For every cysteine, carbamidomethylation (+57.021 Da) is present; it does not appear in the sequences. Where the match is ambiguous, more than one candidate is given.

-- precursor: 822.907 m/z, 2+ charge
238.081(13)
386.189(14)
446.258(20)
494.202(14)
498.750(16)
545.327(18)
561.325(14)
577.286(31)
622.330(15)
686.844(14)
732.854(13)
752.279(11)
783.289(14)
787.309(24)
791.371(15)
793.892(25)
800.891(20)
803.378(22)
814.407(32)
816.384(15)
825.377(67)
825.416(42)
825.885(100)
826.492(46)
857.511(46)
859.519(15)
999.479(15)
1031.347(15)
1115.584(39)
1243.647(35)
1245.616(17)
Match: AGSGEGAEEPSKVEGLK
Est. probability: 0.90
Other contenders: -
Modified residues: none
Formula: C68H113N19O28
Calculated monoisotopic mass: 1643.8002 Da
Bonds covered: 6 of 16
Precursor neutral mass: 1643.799 Da
Order taken from the database: A1-G4, G6-A7, P10-K12, E14-K17
Fragment ions: 446.258 y4; 545.327 y5; 857.511 y8; 1115.584 y10; 1243.647 y12; 622.330 y12++; 686.844 y13++; 814.407 precursor-NH3++

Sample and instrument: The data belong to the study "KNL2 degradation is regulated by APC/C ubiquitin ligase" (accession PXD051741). Source organism: Arabidopsis thaliana. Conditions of this sample: extract: IgG bead affinity purification, in-gel tryptic digest. The proteins had been digested by trypsin. For these measurements the instrument was maXis.